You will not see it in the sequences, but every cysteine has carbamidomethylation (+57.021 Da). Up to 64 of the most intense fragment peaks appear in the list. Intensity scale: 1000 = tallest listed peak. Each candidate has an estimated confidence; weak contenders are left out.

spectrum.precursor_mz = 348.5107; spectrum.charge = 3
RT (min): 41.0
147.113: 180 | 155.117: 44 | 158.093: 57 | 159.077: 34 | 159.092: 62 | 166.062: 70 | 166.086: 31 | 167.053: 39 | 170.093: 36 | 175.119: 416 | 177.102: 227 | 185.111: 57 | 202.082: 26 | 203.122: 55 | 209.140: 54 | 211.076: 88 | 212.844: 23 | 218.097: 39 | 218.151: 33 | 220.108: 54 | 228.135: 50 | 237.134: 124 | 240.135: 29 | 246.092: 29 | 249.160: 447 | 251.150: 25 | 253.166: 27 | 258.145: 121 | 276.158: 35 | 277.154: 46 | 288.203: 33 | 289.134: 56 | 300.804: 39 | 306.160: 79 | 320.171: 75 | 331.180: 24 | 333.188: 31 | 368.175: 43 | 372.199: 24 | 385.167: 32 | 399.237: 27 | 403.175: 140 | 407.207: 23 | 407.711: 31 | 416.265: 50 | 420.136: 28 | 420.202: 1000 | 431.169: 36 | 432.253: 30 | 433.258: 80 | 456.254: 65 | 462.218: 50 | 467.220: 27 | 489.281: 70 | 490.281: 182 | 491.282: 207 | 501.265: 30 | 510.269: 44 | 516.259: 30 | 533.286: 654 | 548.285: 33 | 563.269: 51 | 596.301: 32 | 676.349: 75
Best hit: MVHLTDAEK
How sure: 90%
Calculated monoisotopic mass: 1042.5117 Da
Precursor error: -1.4 ppm
Cleavages seen: 6 of 8
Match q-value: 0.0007
Stretches of unproven order: M1-V2, D6-A7
Fragment ions: y1 at 147.11, y2-18 at 258.15, y6 at 676.35, a2 at 203.12, y5 at 563.27, y4 at 462.22, b3 at 368.18, y2 at 276.16, y7^2 at 407.21

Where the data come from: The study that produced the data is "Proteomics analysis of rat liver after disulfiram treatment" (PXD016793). Source species: Rattus norvegicus. Recorded for this sample: strain: Sprague-Dawley; material: liver; treatment: disulfiram; dose: 100 mg/kg body weight; medium: standard diet; time: 12 weeks. Proteins were digested with trypsin. Run on Q Exactive, fragmented with HCD.